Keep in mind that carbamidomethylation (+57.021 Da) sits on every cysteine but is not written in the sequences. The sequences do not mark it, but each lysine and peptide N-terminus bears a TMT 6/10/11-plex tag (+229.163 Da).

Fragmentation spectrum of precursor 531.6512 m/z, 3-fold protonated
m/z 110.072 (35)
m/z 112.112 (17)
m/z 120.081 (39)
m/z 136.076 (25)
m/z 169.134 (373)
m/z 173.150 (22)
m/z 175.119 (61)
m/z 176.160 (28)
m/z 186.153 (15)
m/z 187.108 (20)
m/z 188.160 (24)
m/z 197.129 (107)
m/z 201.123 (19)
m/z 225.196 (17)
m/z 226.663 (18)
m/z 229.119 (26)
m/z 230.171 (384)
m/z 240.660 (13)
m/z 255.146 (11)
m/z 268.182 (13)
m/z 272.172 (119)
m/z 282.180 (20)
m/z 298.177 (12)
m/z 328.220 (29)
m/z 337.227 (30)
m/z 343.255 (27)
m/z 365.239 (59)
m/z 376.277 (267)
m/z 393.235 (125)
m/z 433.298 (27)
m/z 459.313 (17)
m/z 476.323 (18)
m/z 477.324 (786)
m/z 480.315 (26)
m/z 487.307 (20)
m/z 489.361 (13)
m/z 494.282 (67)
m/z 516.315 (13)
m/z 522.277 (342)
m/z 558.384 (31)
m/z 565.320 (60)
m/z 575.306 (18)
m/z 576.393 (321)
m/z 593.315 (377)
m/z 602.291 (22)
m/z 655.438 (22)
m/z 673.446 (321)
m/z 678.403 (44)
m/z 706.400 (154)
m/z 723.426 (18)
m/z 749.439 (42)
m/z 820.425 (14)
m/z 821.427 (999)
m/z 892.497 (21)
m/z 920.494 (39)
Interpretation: YEALDVPVTK
Confidence: 0.99
Alternative assignments: none
PTMs: only the fixed ones
Elemental formula: C68[13C]8H123N13[15N]2O21
Calculated monoisotopic mass: 1591.9227 Da
Precursor error: +5.7 ppm
Matched intensity: 88%
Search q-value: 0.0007
Taxon: Mus musculus
Precursor neutral mass: 1591.932 Da
Fragment assignments:
136.076: imm. Y
169.134: internal VP-CO
197.129: internal VP
201.123: internal VT
229.119: internal LD
230.171: whole tag
298.177: internal PVT
328.220: y4-H2O^2
337.227: y4^2
365.239: a1
376.277: y1
393.235: b1
459.313: y2-H2O
477.324: y2
494.282: a2
522.277: b2
558.384: y3-H2O
565.320: a3
575.306: b3-H2O
576.393: y3
593.315: b3
655.438: y4-H2O
673.446: y4
678.403: a4
706.400: b4
821.427: b5
892.497: a6
920.494: b6

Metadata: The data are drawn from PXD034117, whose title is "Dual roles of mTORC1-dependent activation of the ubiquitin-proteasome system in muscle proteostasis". Species of origin: Mus musculus. Digestion protease: trypsin. Instrument = Q Exactive HF.